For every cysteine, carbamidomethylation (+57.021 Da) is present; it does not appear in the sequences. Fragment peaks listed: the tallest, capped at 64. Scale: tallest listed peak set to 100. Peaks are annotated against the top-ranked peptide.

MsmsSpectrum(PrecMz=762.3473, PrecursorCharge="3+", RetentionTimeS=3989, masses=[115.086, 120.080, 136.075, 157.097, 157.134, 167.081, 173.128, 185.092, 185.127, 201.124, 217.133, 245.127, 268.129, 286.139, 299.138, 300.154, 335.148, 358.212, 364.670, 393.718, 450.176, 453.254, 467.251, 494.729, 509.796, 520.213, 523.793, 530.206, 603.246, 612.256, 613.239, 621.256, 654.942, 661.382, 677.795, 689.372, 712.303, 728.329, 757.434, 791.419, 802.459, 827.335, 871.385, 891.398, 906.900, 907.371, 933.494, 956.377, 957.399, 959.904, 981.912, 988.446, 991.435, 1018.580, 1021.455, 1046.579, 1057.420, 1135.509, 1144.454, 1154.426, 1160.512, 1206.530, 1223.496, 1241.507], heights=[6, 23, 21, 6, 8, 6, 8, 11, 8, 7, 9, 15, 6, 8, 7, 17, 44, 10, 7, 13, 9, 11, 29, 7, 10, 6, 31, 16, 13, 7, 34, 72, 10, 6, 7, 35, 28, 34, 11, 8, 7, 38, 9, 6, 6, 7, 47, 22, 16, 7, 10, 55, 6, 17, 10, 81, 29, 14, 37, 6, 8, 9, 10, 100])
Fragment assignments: 988.446 y8 | 728.329 y6 | 120.080 imm(F) | 136.075 imm(Y) | 300.154 b3 | 1135.509 y9 | 157.134 a2 | 185.127 b2 | 364.670 y6^2 | 494.729 y8^2 | 891.398 y7
Putative peptide: LADLGYGCGTAAFPYPMMHGR [0.90]
Calculated mass: 2284.0228 Da
Explained intensity: 17%
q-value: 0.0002
From protein: UPF0461 protein C5orf24 (C5orf24, Q7Z6I8)
Organism: Homo sapiens
Measured neutral mass: 2284.020 Da
Order taken from the database: L1-A2, L4-A12, P16-R21

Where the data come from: This one is from Homo sapiens. Sample details: material: colon biopsy tissue; clinical group: severe ulcerative colitis; treatment: none (no infliximab history). The sample was digested using trypsin. The instrument in this experiment was Orbitrap Exploris 480; ions were fragmented by HCD.